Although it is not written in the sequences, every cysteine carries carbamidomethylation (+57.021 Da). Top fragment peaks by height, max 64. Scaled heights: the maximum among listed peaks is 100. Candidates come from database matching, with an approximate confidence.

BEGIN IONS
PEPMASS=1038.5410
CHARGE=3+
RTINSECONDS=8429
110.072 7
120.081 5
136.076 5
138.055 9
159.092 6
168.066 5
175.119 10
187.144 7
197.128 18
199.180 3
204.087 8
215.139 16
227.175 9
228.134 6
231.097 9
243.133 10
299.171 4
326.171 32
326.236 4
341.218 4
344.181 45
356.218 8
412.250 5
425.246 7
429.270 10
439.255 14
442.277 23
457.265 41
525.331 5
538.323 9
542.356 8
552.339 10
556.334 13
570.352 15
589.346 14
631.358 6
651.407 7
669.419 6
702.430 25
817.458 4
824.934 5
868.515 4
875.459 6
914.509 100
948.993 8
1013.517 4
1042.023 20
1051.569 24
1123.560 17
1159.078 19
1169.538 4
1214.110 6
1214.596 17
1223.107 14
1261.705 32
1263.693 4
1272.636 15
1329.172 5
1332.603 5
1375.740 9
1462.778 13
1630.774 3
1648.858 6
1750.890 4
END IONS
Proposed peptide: LTELLVQAYGEFTWSNPLHPDIFPGLR
Assignment confidence: almost certain
Molecular formula: C147H217N35O40
Error: -0.3 ppm
Cleavages seen: 22 of 26
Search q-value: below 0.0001
Species: Mus musculus
Stretches of unproven order: L1-T2, P17-L18, P24-L26
Fragment matches: {"914.509": "y8", "344.181": "b3", "457.265": "b4", "1261.705": "y11", "326.171": "b3-18", "702.430": "y6", "1051.569": "y9", "442.277": "y4", "1042.023": "y18(2+)", "1159.078": "y20(2+)", "197.128": "b2-18", "1123.560": "y19(2+)", "1214.596": "y21-17(2+)", "215.139": "b2", "1272.636": "y22(2+)", "570.352": "b5", "439.255": "b4-18", "589.346": "y5", "1223.107": "y21(2+)", "1462.778": "y13", "429.270": "a4", "175.119": "y1", "552.339": "b5-18", "243.133": "int. EL", "1375.740": "y12", "231.097": "int. TE", "227.175": "int. LL", "542.356": "a5", "356.218": "int. ELL", "948.993": "y16(2+)", "425.246": "y4-17", "187.144": "a2", "651.407": "b6-18", "110.072": "immonium H", "159.092": "immonium W", "875.459": "y15(2+)", "631.358": "y11(2+)", "669.419": "b6", "1648.858": "y14", "228.134": "int. VQ", "824.934": "y14(2+)", "136.076": "immonium Y", "1329.172": "y23(2+)", "120.081": "immonium F", "299.171": "int. VQA", "341.218": "int. LVQ", "868.515": "b8", "1013.517": "y17(2+)", "817.458": "y7", "199.180": "int. LL-28"}

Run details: The biological material was derived from Mus musculus. Recorded for this sample: genotype: wild type; material: intestine; extract: integral membrane fraction (carbonate-extracted); time: adult. The peptides result from digestion with trypsin.